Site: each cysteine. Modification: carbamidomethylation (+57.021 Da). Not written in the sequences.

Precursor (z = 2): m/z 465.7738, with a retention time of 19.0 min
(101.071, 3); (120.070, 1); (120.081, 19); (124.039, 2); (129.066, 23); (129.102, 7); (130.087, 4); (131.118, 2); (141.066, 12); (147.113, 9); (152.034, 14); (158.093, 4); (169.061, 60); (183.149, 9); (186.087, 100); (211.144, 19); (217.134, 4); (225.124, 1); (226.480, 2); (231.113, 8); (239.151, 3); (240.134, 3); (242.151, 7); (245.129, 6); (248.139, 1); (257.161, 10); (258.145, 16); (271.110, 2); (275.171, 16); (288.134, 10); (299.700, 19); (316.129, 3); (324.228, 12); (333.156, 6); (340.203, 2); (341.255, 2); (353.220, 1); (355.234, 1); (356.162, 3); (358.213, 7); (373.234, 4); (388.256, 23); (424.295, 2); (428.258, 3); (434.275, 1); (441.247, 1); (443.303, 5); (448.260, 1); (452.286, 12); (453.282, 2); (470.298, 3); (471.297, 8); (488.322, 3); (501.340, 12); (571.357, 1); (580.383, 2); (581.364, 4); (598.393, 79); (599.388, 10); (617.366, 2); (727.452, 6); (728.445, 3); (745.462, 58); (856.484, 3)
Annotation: 147.113 y1 | 275.171 y2 | 388.256 y3 | 501.340 y4 | 598.393 y5 | 299.700 y5++ | 745.462 y6 | 373.234 y6++ | 186.087 b2 | 333.156 b3 | 129.102 y1-H2O | 130.087 y1-NH3 | 257.161 y2-H2O | 258.145 y2-NH3 | 581.364 y5-NH3 | 169.061 b2-NH3 | 316.129 b3-NH3 | 158.093 a2 | 183.149 int PL-CO | 211.144 int PL | 217.134 int FP-CO | 242.151 int LQ | 245.129 int FP | 324.228 int PLL | 355.234 int LLQ | 358.213 int FPL | 452.286 int PLLQ | 471.297 int FPLL | 101.071 Q immonium | 120.081 F immonium
Leading candidate: GQFPLLQK, probability 0.99
Modifications: none | Monoisotopic mass: 929.5335 Da | Precursor mass error: -0.4 ppm | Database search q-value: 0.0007 | Taxon: Saccharomyces cerevisiae | Residues whose order the peaks leave open: G1-Q2

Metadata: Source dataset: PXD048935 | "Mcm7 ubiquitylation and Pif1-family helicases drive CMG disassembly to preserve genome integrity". Species: Saccharomyces cerevisiae. Experimental condition: strain: W303 background; material: cell extract immunoprecipitate; time: mid S-phase; extract: IgG immunoprecipitation, gel lane cut into 40 slices. The digesting enzyme was trypsin. Acquisition was done on Orbitrap Exploris 480.